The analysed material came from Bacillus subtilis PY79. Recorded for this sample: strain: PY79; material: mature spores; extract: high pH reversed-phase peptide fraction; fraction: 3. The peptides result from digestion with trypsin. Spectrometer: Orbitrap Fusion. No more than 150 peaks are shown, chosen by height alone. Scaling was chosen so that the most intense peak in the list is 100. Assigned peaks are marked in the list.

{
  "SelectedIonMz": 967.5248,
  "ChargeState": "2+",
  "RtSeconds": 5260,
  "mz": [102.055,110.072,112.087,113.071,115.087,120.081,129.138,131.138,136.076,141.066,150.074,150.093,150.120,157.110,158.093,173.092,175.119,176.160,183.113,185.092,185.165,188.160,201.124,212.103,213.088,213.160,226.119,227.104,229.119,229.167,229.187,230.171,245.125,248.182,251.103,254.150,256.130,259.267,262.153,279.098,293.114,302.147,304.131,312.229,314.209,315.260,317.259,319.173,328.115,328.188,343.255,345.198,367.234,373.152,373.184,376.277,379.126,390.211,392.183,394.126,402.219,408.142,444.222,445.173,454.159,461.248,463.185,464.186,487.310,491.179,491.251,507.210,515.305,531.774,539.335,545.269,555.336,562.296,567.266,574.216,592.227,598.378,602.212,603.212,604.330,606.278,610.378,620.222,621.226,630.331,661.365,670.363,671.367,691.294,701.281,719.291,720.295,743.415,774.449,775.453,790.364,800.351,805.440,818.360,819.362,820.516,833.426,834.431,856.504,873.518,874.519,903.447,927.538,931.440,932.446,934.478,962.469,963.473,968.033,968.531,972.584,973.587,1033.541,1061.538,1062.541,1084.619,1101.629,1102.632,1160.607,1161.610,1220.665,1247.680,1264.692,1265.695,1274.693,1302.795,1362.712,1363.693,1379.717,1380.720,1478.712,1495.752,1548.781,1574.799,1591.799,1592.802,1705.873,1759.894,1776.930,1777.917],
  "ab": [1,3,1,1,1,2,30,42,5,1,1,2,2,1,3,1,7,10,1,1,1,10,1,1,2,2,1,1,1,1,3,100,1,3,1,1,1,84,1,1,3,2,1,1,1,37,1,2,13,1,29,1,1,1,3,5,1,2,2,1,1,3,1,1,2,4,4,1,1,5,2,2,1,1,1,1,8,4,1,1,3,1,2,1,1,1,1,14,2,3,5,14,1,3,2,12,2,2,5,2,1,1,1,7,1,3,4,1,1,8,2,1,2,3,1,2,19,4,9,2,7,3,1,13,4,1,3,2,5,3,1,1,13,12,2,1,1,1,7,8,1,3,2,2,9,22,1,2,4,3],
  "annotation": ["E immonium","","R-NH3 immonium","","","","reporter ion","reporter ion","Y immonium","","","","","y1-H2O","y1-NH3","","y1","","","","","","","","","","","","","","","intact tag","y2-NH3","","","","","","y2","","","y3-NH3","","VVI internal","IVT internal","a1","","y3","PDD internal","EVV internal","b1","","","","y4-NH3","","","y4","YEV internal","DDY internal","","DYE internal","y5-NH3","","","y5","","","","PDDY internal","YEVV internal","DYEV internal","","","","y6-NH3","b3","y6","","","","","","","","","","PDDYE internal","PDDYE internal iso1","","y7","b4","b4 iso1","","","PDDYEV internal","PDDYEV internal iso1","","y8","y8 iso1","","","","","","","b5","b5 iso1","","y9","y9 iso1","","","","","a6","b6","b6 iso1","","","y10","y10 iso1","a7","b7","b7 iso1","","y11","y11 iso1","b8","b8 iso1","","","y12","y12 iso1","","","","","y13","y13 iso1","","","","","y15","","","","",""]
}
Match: [TMT6plex]-LPDDYEVVIVTAAGSR (confidence 99%)
Modifications: a TMT 6/10/11-plex tag on the N-terminus; Precursor mass error: -0.5 ppm; Bonds covered: 14 of 15; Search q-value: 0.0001; Protein: Uncharacterized protein YabN (yabN, P37556); Residues: 179-194; Taxon: Bacillus subtilis; Measured neutral mass: 1933.035 Da; Residues the ladder does not order: P2-D3